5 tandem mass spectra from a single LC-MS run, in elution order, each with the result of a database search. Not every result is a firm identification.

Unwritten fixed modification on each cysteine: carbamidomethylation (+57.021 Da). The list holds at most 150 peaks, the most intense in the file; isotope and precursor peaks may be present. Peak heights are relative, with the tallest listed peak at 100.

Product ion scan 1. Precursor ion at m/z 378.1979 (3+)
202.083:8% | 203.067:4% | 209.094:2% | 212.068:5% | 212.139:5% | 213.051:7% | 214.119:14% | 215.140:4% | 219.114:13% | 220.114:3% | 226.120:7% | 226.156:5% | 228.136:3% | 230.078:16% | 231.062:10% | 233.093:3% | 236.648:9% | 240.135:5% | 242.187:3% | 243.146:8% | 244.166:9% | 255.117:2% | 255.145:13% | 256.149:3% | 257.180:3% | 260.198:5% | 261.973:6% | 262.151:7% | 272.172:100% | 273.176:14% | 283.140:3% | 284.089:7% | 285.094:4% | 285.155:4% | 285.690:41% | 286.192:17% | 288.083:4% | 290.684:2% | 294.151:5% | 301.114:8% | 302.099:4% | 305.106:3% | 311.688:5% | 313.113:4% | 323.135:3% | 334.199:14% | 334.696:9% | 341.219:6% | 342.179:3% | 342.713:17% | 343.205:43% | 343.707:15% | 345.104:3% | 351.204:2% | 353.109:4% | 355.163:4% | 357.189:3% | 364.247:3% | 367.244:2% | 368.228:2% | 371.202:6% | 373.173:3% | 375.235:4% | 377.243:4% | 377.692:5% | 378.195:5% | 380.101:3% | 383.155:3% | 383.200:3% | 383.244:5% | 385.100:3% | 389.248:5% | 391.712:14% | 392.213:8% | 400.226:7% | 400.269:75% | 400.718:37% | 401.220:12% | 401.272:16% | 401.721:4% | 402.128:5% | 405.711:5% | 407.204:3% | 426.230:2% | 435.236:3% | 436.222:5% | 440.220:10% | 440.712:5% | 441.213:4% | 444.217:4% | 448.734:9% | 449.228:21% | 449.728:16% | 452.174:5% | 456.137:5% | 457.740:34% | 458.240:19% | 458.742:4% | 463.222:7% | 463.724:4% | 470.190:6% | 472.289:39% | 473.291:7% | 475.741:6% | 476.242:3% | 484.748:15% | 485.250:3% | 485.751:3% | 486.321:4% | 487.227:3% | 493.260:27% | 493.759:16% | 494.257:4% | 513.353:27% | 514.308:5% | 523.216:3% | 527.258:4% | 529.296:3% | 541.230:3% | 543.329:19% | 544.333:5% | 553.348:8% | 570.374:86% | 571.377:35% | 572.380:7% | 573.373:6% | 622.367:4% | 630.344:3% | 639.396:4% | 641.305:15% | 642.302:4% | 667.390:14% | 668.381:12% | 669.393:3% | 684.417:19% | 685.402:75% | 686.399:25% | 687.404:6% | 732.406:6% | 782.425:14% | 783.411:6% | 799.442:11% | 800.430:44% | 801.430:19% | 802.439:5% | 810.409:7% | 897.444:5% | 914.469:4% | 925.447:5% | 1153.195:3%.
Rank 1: FANDN(+0.98)GIKPR
Confidence in the match: high
Molecular formula: C49H77N15O16
Measured neutral mass: 1131.572 Da
Peaks accounted for: 272.172 = y2 | 400.269 = y3 | 513.353 = y4 | 257.180 = y4^2 | 570.374 = y5 | 285.690 = y5^2 | 685.402 = y6 | 343.205 = y6^2 | 800.430 = y7 | 400.718 = y7^2 | 914.469 = y8 | 457.740 = y8^2 | 493.260 = y9^2 | 219.114 = b2 | 255.145 = y2-17 | 383.244 = y3-17 | 553.348 = y5-17 | 668.381 = y6-17 | 782.425 = y7-18 | 391.712 = y7-18^2 | 897.444 = y8-17 | 448.734 = y8-18^2 | 449.228 = y8-17^2 | 484.748 = y9-17^2 | 378.195 = p^3 | 202.083 = int ND-28 | 203.067 = int DN(+0.98)-28 | 226.156 = int KP | 230.078 = int ND | 231.062 = int DN(+0.98) | 242.187 = int IK | 288.083 = int DN(+0.98)G | 301.114 = int AND | 345.104 = int NDN(+0.98) | 402.128 = int NDN(+0.98)G | 256.149 = y2-17 13C | 273.176 = y2 13C | 286.192 = y5^2 13C | 343.707 = y6^2 13C | 392.213 = y7-18^2 13C | 401.220 = y7^2 13C | 401.272 = y3 13C | 401.721 = y7^2 13C2 | 449.728 = y8-17^2 13C | 458.240 = y8^2 13C | 458.742 = y8^2 13C2 | 485.250 = y9-17^2 13C | 485.751 = y9-17^2 13C2 | 493.759 = y9^2 13C | 494.257 = y9^2 13C2 | 571.377 = y5 13C | 572.380 = y5 13C2 | 686.399 = y6 13C | 687.404 = y6 13C2 | 801.430 = y7 13C | 802.439 = y7 13C2

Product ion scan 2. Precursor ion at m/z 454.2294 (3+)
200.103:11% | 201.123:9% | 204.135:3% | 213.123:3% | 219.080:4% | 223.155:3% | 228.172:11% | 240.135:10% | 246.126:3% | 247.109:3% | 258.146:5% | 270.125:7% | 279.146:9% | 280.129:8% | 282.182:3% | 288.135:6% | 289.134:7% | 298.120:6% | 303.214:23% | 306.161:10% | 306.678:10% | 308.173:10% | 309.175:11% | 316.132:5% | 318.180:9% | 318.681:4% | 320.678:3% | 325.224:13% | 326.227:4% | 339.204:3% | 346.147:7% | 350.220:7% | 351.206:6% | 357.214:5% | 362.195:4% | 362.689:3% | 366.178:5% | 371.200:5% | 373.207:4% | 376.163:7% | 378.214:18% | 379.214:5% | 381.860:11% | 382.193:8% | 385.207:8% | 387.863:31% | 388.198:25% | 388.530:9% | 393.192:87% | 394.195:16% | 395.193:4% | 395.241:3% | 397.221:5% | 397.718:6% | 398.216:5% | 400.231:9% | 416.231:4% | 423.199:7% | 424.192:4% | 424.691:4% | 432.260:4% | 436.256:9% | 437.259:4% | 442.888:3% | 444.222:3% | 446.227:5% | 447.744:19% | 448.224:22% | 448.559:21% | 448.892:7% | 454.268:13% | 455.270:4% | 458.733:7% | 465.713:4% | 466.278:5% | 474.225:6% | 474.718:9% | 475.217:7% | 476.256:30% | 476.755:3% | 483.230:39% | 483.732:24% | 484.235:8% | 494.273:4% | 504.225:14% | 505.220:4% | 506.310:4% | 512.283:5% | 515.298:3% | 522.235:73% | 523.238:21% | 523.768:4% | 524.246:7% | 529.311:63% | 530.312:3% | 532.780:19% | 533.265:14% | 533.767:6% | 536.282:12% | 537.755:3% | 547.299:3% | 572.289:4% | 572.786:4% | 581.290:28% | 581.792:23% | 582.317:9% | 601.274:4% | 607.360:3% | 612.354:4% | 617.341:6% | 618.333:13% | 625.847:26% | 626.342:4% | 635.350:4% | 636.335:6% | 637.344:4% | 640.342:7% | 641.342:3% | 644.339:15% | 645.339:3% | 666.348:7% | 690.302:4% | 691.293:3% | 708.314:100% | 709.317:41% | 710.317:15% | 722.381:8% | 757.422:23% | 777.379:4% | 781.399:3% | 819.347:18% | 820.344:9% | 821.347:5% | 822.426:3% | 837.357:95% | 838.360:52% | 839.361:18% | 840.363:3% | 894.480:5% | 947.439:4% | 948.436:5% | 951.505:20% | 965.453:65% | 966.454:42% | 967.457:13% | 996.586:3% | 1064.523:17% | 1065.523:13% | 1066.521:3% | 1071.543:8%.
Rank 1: QAPVKEWESMR
Confidence in the match: high
Molecular formula: C59H93N17O18S
Measured neutral mass: 1359.666 Da
Peaks accounted for: 306.161 = y2 | 393.192 = y3 | 522.235 = y4 | 708.314 = y5 | 837.357 = y6 | 965.453 = y7 | 483.230 = y7^2 | 1064.523 = y8 | 581.290 = y9^2 | 387.863 = y9^3 | 200.103 = b2 | 289.134 = y2-17 | 376.163 = y3-17 | 504.225 = y4-18 | 690.302 = y5-18 | 691.293 = y5-17 | 346.147 = y5-17^2 | 819.347 = y6-18 | 947.439 = y7-18 | 474.225 = y7-18^2 | 474.718 = y7-17^2 | 572.289 = y9-18^2 | 279.146 = b3-18 | 280.129 = b3-17 | 378.214 = b4-18 | 506.310 = b5-18 | 635.350 = b6-18 | 636.335 = b6-17 | 318.180 = b6-18^2 | 448.224 = p-18^3 | 219.080 = int SM | 228.172 = int VK | 240.135 = int KE-18 | 258.146 = int KE | 288.135 = int EW-28 | 298.120 = int EW-18 | 316.132 = int EW | 325.224 = int PVK | 339.204 = int VKE-18 | 357.214 = int VKE | 444.222 = int KEW | 454.268 = int PVKE | 640.342 = int PVKEW | 318.681 = b6-18^2 13C | 326.227 = int PVK 13C | 379.214 = b4-18 13C | 388.198 = y9^3 13C | 388.530 = y9^3 13C2 | 394.195 = y3 13C | 448.559 = p-18^3 13C | 448.892 = p-18^3 13C2 | 455.270 = int PVKE 13C | 475.217 = y7-17^2 13C | 483.732 = y7^2 13C | 484.235 = y7^2 13C2 | 523.238 = y4 13C | 524.246 = y4 13C2 | 572.786 = y9-18^2 13C | 581.792 = y9^2 13C | 637.344 = b6-17 13C | 641.342 = int PVKEW 13C | 709.317 = y5 13C | 710.317 = y5 13C2 | 820.344 = y6-18 13C | 821.347 = y6-18 13C2 | 838.360 = y6 13C | 839.361 = y6 13C2 | 840.363 = y6 13C3 | 966.454 = y7 13C | 967.457 = y7 13C2 | 1065.523 = y8 13C | 1066.521 = y8 13C2

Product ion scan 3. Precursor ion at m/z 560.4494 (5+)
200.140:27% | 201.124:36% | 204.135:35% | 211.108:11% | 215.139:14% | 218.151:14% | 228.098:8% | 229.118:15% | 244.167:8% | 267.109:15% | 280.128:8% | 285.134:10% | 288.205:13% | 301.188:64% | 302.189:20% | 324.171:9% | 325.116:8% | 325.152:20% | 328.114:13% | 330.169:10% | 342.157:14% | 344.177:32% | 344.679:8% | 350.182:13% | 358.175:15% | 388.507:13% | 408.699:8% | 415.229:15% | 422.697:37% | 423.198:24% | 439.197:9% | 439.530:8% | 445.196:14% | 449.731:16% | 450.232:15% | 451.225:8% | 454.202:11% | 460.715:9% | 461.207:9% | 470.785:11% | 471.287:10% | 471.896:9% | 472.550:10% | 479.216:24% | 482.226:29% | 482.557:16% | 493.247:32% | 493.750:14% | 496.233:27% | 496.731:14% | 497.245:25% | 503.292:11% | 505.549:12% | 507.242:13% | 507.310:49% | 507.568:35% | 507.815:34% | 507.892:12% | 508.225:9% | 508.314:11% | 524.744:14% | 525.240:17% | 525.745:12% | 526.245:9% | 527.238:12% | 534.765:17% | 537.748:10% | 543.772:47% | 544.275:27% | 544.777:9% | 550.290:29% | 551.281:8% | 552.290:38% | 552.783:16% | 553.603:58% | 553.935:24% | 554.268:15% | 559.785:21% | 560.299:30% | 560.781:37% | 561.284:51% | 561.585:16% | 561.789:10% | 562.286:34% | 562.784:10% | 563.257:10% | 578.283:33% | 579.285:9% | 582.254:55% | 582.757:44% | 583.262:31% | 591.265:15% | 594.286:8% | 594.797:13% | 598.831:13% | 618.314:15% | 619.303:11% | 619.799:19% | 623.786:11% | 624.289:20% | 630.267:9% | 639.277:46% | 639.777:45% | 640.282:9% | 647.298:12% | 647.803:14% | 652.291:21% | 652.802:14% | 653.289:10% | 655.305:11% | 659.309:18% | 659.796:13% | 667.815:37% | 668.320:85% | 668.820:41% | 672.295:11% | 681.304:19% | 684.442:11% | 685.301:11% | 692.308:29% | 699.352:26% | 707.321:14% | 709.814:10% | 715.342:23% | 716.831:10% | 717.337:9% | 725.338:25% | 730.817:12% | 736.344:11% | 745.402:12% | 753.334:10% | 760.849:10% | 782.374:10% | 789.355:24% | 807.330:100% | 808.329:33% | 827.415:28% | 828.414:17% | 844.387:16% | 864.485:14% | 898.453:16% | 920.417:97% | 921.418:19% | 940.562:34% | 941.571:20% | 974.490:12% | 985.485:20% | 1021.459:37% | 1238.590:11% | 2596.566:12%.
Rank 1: HGFHVHEFGDNTN(+0.98)GCTSAGAHFNPGK at M+2
Confidence in the match: fairly high
Molecular formula: C120H166N38O39S
Measured neutral mass: 2797.211 Da (M+2 peak)
Peaks accounted for: 204.135 = y2 | 301.188 = y3 | 415.229 = y4 | 699.352 = y6 | 350.182 = y6^2 | 827.415 = y8 | 898.453 = y9 | 449.731 = y9^2 | 985.485 = y10 | 493.247 = y10^2 | 543.772 = y11^2 | 623.786 = y12^2 | 652.291 = y13^2 | 709.814 = y14^2 | 342.157 = b3 | 479.216 = b4 | 578.283 = b5 | 715.342 = b6 | 358.175 = b6^2 | 844.387 = b7 | 422.697 = b7^2 | 496.233 = b8^2 | 524.744 = b9^2 | 582.254 = b10^2 | 388.507 = b10^3 | 639.277 = b11^2 | 534.765 = y11-18^2 | 461.207 = b4-18 | 630.267 = b11-18^2 | 550.290 = a5 | 302.189 = y3 13C | 423.198 = b7^2 13C | 450.232 = y9^2 13C | 493.750 = y10^2 13C | 496.731 = b8^2 13C | 544.275 = y11^2 13C | 544.777 = y11^2 13C2 | 579.285 = b5 13C | 582.757 = b10^2 13C | 583.262 = b10^2 13C2 | 624.289 = y12^2 13C | 639.777 = b11^2 13C | 640.282 = b11^2 13C2 | 828.414 = y8 13C

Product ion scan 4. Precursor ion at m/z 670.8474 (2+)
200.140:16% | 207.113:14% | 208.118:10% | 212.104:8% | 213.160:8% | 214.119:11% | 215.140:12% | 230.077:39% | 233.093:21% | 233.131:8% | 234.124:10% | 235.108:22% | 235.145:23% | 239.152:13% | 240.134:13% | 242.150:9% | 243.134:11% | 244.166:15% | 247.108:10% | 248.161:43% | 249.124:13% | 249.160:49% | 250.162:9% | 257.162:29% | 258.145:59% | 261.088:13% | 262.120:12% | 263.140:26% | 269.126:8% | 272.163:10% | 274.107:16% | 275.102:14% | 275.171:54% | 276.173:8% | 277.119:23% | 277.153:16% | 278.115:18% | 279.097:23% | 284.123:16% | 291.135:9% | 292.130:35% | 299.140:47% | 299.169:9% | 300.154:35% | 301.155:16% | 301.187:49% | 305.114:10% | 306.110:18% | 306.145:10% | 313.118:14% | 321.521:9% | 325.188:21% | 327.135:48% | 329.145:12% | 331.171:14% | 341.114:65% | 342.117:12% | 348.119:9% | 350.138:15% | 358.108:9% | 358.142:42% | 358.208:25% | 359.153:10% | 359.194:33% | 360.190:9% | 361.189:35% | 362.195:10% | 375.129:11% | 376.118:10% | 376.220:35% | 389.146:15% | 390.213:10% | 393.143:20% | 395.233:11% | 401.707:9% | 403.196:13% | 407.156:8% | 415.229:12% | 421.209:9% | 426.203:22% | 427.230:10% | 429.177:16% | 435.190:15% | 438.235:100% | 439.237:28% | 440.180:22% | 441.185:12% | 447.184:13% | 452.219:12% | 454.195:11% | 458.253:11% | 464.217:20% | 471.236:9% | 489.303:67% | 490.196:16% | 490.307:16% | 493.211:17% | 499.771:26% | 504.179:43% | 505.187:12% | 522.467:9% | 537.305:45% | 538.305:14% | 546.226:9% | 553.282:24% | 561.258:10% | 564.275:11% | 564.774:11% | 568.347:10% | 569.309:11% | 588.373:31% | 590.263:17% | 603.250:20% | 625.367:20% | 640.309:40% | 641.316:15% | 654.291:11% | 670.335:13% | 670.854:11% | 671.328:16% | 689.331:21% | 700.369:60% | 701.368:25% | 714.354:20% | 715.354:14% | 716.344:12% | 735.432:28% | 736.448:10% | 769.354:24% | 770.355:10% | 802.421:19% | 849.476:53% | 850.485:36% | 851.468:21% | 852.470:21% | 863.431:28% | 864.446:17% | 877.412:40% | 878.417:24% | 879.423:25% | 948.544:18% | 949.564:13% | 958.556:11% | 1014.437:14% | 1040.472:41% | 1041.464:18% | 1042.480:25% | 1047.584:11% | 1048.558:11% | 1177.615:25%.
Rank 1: YN(+0.98)NVNFVIQTK
Confidence in the match: low
Alternatives: YNN(+0.98)VNFVIQTK - low
Same sequence; the site is what is uncertain.
Measured neutral mass: 1339.680 Da
Peaks accounted for (best match): 248.161 = y2 | 376.220 = y3 | 489.303 = y4 | 588.373 = y5 | 735.432 = y6 | 849.476 = y7 | 948.544 = y8 | 1177.615 = y10 | 279.097 = b2 | 393.143 = b3 | 358.208 = y3-18 | 359.194 = y3-17 | 261.088 = b2-18 | 375.129 = b3-18 | 376.118 = b3-17 | 490.307 = y4 13C | 850.485 = y7 13C

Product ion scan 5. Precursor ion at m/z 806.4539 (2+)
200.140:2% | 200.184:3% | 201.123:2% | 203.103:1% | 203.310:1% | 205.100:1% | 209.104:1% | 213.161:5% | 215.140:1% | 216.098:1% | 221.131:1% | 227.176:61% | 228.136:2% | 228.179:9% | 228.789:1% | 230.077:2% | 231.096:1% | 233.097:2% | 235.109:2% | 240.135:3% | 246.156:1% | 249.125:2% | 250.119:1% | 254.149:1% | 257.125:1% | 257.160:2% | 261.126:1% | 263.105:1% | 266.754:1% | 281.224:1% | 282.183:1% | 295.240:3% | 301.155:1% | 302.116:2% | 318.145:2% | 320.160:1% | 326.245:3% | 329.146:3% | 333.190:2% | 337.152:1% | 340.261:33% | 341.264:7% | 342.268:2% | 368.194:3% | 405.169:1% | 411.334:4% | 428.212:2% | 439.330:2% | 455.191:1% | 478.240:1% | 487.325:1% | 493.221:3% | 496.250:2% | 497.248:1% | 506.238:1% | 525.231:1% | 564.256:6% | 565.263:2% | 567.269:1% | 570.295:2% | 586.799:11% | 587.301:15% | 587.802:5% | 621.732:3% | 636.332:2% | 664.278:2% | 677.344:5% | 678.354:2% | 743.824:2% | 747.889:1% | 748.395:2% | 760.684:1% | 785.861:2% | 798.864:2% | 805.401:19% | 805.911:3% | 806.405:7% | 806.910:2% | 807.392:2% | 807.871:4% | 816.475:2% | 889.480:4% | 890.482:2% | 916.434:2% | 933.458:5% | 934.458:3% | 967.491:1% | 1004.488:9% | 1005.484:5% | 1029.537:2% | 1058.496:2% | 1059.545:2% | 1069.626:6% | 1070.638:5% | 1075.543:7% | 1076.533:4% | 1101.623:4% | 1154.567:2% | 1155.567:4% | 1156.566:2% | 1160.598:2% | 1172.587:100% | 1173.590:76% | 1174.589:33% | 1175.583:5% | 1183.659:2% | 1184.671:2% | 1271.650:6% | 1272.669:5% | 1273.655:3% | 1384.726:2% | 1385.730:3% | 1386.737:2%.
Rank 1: LLLVPAAQQLACSAR at M+1
Confidence in the match: fairly high
Molecular formula: C70H123N21O20S
Measured neutral mass: 1610.893 Da (M+1 peak)
Peaks accounted for: 246.156 = y2 | 333.190 = y3 | 493.221 = y4 | 564.256 = y5 | 677.344 = y6 | 933.458 = y8 | 1004.488 = y9 | 1075.543 = y10 | 1172.587 = y11 | 586.799 = y11^2 | 1271.650 = y12 | 636.332 = y12^2 | 1384.726 = y13 | 227.176 = b2 | 340.261 = b3 | 439.330 = b4 | 916.434 = y8-17 | 1058.496 = y10-17 | 1154.567 = y11-18 | 1155.567 = y11-17 | 411.334 = a4 | 213.161 = int LV | 240.135 = int PAA | 257.125 = int QQ | 326.245 = int LLV | 368.194 = int PAAQ | 496.250 = int PAAQQ | 228.179 = b2 13C | 341.264 = b3 13C | 342.268 = b3 13C2 | 565.263 = y5 13C | 587.301 = y11^2 13C | 587.802 = y11^2 13C2 | 934.458 = y8 13C | 1005.484 = y9 13C | 1156.566 = y11-17 13C | 1173.590 = y11 13C | 1174.589 = y11 13C2 | 1175.583 = y11 13C3 | 1385.730 = y13 13C | 1386.737 = y13 13C2

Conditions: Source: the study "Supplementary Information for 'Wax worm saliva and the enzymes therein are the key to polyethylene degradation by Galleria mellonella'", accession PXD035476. Sample: Galleria mellonella. Sample details: material: saliva; time: larva; medium: beeswax. The enzyme used for digestion was trypsin. Acquired on Q Exactive HF.